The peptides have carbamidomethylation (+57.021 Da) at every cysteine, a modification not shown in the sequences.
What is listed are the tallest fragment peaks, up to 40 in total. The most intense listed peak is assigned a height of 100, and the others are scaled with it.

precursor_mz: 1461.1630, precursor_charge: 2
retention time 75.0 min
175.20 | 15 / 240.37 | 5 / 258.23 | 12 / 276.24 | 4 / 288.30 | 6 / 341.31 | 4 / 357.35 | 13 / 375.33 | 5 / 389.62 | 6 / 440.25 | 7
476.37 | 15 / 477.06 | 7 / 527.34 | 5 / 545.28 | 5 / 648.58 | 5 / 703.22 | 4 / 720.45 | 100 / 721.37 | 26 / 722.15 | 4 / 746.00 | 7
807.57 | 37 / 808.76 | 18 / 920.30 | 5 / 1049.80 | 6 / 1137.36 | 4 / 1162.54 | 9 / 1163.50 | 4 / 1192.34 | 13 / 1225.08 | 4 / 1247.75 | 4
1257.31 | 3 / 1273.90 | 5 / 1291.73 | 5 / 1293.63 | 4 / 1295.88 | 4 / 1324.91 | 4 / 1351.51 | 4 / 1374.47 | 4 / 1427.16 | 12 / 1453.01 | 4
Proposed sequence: SSTVTSDDNDNEYTTELELSPFSTIR (90%)
Elemental formula: C122H189N31O52
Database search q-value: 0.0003
From protein: Prosaposin receptor GPR37 (Gpr37, Q9QY42)
Location: 562-587
Observed mass: 2920.311 Da
Order not fixed by the main ion series: T5-T15, E18-L19, P21-T24, I25-R26
Peaks accounted for: y2 = 288.30, y6 = 720.45, y7 = 807.57, y9 = 1049.80, y10 = 1162.54, y11 = 1291.73, y24^2 = 1374.47, b3 = 276.24, b4 = 375.33, b3-H2O = 258.23, b4-H2O = 357.35, b6-H2O = 545.28, b2 or y1 = 175.20, y4 or b5 = 476.37, y6 M+1 = 721.37, y7 M+1 = 808.76, y10 M+1 = 1163.50

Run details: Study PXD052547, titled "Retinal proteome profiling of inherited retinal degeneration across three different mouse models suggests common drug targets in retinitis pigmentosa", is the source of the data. Organism: Mus musculus. The study profiles the retinal proteome of three inherited retinal degeneration mouse models (rd10, RhoP23H/WT and Rpe65 knockout) against age- and sex-matched wild-type mice to find shared disease pathways and drug targets in retinitis pigmentosa. Cohorts were raised at two institutions and measured in three facilities with data-dependent or data-independent acquisition. The runs here are P23H heterozygous retinas from one data-dependent acquisition cohort. Enzymatic digestion was performed using trypsin. Instrument: Orbitrap Fusion Lumos; fragmentation: HCD. Low-resolution MS/MS; allow 0.5 m/z on fragment masses.